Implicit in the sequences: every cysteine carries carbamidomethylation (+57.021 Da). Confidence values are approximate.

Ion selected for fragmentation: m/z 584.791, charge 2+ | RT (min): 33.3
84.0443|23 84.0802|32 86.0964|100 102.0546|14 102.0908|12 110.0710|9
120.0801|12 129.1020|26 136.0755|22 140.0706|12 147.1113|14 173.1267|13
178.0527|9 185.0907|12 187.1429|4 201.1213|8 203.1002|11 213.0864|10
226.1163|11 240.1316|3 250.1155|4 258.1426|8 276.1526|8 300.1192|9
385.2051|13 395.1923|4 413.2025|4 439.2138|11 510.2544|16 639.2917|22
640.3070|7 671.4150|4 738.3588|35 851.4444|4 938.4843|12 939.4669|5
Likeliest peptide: ETSLVEAYEK
Reliability: 0.99
PTMs: none
Formula: C51H81N11O20
Cleavages seen: 7 of 9
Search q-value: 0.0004
Protein: Dihydropyrimidinase-related protein 5 (Dpysl5, Q9EQF6)
Protein positions: 106-115
Protein's organism: Mus musculus
Order not fixed by the main ion series: E1-S3
Fragment matches:
84.0443|23(imm. E-H2O) 84.0802|32(imm. K-NH3) 86.0964|100(imm. L/I) 102.0546|14(a1) 102.0908|12(unknown) 110.0710|9(unknown)
120.0801|12(unknown) 129.1020|26(y1-H2O) 136.0755|22(imm. Y) 140.0706|12(unknown) 147.1113|14(y1) 173.1267|13(internal SL-CO)
178.0527|9(unknown) 185.0907|12(unknown) 187.1429|4(unknown) 201.1213|8(internal SL) 203.1002|11(a2) 213.0864|10(b2-H2O)
226.1163|11(unknown) 240.1316|3(unknown) 250.1155|4(unknown) 258.1426|8(y2-H2O) 276.1526|8(y2) 300.1192|9(b3-H2O)
385.2051|13(unknown) 395.1923|4(unknown) 413.2025|4(b4-H2O) 439.2138|11(y3) 510.2544|16(y4) 639.2917|22(y5)
640.3070|7(unknown) 671.4150|4(unknown) 738.3588|35(y6) 851.4444|4(y7) 938.4843|12(unknown) 939.4669|5(unknown)

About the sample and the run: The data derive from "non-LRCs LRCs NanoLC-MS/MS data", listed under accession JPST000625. Sample origin: Mus musculus. The sample: material: neural progenitor cells (CD133+CD24–), lateral ganglionic eminence; genotype: Tet-on H2B-GFP transgenic; treatment: doxycycline pulse at E9.5; time: embryonic day 17.5. Peptides were produced with trypsin as the protease. Data acquired on Q Exactive.